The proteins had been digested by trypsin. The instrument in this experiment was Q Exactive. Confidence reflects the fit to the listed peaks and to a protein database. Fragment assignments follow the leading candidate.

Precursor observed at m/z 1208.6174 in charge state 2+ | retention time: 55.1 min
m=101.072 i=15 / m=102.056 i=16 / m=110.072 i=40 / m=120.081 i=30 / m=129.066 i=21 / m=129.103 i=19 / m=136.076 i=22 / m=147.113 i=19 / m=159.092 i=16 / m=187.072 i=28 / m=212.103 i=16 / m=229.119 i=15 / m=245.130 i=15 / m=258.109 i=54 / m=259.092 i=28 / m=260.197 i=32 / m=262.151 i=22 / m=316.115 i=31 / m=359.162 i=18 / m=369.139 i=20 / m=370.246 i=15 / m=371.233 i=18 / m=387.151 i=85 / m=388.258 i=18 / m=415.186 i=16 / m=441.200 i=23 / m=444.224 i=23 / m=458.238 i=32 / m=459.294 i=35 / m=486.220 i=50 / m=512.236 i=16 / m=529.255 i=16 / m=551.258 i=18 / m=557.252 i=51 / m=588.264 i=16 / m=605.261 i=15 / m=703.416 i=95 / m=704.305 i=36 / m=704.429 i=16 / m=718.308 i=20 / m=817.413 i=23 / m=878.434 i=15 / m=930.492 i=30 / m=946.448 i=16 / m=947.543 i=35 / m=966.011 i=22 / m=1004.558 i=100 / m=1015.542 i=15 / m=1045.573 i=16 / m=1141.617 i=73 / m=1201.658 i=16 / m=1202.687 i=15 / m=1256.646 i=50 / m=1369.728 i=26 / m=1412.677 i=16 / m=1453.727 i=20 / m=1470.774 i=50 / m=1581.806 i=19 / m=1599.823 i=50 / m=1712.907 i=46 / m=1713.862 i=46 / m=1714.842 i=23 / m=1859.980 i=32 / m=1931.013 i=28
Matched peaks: 147.11 [y1 +K] | 260.20 [y2 +L] | 388.26 [y3 +Q] | 459.29 [y4 +A] | 703.42 [y6 +PF] | 947.54 [y8 +PF] | 1004.56 [y9 +G] | 1141.62 [y10 +H] | 1256.65 [y11 +D] | 1369.73 [y12 +I] | 1470.77 [y13 +T] | 1599.82 [y14 +E] | 1712.91 [y15 +L] | 1859.98 [y16 +F] | 930.49 [y16++] | 1931.01 [y17 +A] | 966.01 [y17++] | 1015.54 [y18++ +V] | 129.07 [b2 +AG] | 258.11 [b3 +E] | 387.15 [b4 +E] | 486.22 [b5 +V] | 557.25 [b6 +A] | 817.41 [b8 +FL] | 946.45 [b9 +E] | 1412.68 [b13] | 129.10 [y1-H2O] | 370.25 [y3-H2O] | 371.23 [y3-NH3] | 1581.81 [y14-H2O] | 369.14 [b4-H2O] | 101.07 [a2] | 187.07 [int(GE)] | 229.12 [int(EV)] | 245.13 [int(PF)] | 259.09 [int(EE)] | 316.12 [int(GEE)] | 415.19 [int(GEEV)] | 444.22 [int(PFAQ)] | 102.06 [Imm-E] | 110.07 [Imm-H] | 120.08 [Imm-F]
Call: AGEEVAFLETIDHGPFPFAQLK
Assignment confidence: 99%
Elemental formula: C113H166N26O33 | Theoretical neutral mass: 2415.2111 Da | Matched intensity: 76% | Bonds covered: 18 of 21 | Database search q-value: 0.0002 | Observed mass: 2415.220 Da